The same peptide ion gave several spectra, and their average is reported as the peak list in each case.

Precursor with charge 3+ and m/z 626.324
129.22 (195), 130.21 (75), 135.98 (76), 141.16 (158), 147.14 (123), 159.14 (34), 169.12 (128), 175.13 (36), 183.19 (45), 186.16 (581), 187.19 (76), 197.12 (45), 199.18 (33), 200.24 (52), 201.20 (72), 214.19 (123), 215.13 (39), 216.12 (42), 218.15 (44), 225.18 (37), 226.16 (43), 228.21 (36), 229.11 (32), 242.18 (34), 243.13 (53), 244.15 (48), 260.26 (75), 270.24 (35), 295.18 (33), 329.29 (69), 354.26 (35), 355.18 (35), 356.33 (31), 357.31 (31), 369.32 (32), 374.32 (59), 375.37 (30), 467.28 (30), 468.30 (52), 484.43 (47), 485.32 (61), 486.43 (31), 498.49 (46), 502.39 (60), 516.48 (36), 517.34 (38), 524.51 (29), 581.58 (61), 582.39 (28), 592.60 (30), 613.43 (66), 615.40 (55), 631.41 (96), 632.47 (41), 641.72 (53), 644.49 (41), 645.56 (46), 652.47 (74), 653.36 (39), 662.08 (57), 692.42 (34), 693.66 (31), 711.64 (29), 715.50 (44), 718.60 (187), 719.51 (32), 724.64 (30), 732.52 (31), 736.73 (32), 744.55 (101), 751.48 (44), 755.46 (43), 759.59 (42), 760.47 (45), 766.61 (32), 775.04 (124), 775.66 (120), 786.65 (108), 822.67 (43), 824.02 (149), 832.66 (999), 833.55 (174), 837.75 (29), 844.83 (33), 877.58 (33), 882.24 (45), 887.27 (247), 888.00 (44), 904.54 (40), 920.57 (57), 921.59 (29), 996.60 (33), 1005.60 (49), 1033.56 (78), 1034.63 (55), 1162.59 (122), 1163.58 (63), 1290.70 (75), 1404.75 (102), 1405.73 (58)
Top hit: NVDILRDFC[+57.0215]LEQNIK, near certain, 99%
Modifications: carbamidomethylation on C9; Bonds covered: 11 of 14; Stretches of unproven order: N1-V2, R6-F8
Peaks accounted for:
m/z 147.14: y1+
m/z 260.26: y2+
m/z 374.32: y3+
m/z 502.39: y4+
m/z 631.41: y5+
m/z 744.55: y6+
m/z 904.54: y7+
m/z 662.08: y10++
m/z 718.60: y11++
m/z 775.04: y12++
m/z 832.66: y13++
m/z 214.19: b2+
m/z 329.29: b3+
m/z 129.22: y1-H2O+
m/z 485.32: y4-NH3+
m/z 613.43: y5-H2O+
m/z 197.12: b2-NH3+
m/z 186.16: a2+
m/z 632.47: y5+ iso1

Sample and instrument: Organism of origin: Zea mays. Peptides were fragmented with HCD. Expect fragment mass errors of up to 0.5 m/z.